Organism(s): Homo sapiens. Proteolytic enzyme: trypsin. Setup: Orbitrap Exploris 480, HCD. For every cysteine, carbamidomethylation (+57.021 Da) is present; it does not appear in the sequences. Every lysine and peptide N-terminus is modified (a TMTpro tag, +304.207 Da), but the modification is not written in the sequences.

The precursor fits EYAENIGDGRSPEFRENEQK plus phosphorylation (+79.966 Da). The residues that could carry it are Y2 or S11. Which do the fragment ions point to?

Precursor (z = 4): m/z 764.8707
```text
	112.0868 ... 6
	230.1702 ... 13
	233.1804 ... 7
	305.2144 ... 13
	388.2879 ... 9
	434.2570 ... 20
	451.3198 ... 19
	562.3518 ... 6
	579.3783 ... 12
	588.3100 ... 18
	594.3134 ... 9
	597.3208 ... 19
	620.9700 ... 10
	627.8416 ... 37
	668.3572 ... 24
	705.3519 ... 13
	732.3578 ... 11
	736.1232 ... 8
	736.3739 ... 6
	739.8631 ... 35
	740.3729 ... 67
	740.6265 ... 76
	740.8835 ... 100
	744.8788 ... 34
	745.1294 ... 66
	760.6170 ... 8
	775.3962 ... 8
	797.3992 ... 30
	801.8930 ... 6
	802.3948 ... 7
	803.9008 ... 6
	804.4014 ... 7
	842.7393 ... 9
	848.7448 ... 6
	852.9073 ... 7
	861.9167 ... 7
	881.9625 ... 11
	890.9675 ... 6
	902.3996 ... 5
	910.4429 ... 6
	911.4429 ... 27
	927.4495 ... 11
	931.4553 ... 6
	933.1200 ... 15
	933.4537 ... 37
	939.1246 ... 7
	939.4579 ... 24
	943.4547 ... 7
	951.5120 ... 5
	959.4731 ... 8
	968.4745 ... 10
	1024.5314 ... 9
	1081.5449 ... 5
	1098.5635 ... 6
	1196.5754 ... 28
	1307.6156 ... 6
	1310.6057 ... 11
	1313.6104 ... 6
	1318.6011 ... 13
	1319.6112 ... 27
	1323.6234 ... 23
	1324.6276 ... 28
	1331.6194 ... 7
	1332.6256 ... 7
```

The modification lies on S11, hence EYAENIGDGRS[+79.9663]PEFRENEQK. Putting the modification on S11 matches b4 at 797.3992, b5 at 911.4429 and b8 at 1196.5754; putting it on Y2 does not.

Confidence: near certain, 99%
Fragment annotation:
451.3198 → y1 +K
579.3783 → y2 +Q
951.5120 → y5 +ENE
627.8416 → y7++ +FR
740.8835 → y9++ +PE
620.9700 → y12+++ +GRS[+79.9663]
434.2570 → b1 +E
597.3208 → b2 +Y
668.3572 → b3 +A
797.3992 → b4 +E
911.4429 → b5 +N
1024.5314 → b6 +I
1081.5449 → b7 +G
1196.5754 → b8 +D
705.3519 → b10++ +GR
562.3518 → y2-NH3
775.3962 → y10-H3PO4++
881.9625 → y12-H3PO4++
739.8631 → b11-H3PO4++
852.9073 → b13-H3PO4++
740.3729 → precursor-H3PO4++++
760.6170 → precursor-NH3++++
112.0868 → immonium R-NH3
305.2144 → tag ion
740.6265 → precursor-H3PO4++++ M+1